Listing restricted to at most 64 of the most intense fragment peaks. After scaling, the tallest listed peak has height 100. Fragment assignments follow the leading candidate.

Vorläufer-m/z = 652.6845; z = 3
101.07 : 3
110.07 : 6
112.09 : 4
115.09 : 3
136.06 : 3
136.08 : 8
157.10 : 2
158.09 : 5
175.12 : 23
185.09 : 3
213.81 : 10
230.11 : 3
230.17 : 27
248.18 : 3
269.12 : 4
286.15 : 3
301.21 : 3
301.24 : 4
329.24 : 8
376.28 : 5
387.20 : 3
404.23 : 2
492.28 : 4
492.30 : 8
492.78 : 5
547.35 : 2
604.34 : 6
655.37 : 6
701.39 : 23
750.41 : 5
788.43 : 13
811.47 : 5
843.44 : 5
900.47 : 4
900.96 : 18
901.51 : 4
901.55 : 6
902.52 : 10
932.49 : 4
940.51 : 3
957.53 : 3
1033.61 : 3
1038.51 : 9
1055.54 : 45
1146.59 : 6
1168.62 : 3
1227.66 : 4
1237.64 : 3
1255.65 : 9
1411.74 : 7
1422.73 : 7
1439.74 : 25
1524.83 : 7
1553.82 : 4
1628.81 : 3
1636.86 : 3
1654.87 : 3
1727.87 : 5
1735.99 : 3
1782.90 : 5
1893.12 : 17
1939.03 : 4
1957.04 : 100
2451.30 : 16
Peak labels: immonium Q at 101.07, immonium R-NH3 at 112.09, immonium Y at 136.08, int(SP-CO) at 157.10, y1-NH3 at 158.09, y1 at 175.12, int(SP) at 185.09, int(TQ) at 230.11, tag ion at 230.17, y2-NH3 at 286.15, a1 at 301.24, b1 at 329.24, y3-NH3 at 387.20, y3 at 404.23, b2 at 492.30, y5 at 604.34, b3 at 655.37, y6 at 701.39, y7 at 788.43, b4 at 811.47, y8 at 901.51, b5 at 940.51, b6-NH3 at 1038.51, b6 at 1055.54, b7 at 1168.62, a8 at 1227.66, b8-H2O at 1237.64, b8 at 1255.65, a10 at 1411.74, b10 at 1439.74
Sequence: (+229.16)-VYYREDLSPSITQR
Chance of being right: 0.99
Modified residues: a TMT 6/10/11-plex tag on the N-terminus | Monoisotopic mass: 1955.0315 Da | Share of listed intensity explained: 48% | Bonds covered: 12 of 13 | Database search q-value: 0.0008 | Residues the ladder does not order: T12-Q13

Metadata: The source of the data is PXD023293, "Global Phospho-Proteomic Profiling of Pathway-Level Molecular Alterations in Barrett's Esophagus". Sample from Homo sapiens. Recorded for this sample: material: esophageal biopsy; multiplexed: Barrett's esophagus, paired adjacent normal and non-Barrett's control biopsies. Digested with trypsin. Data were collected on Q Exactive HF-X. The software merged each recognised isotope cluster into one peak at charge 1.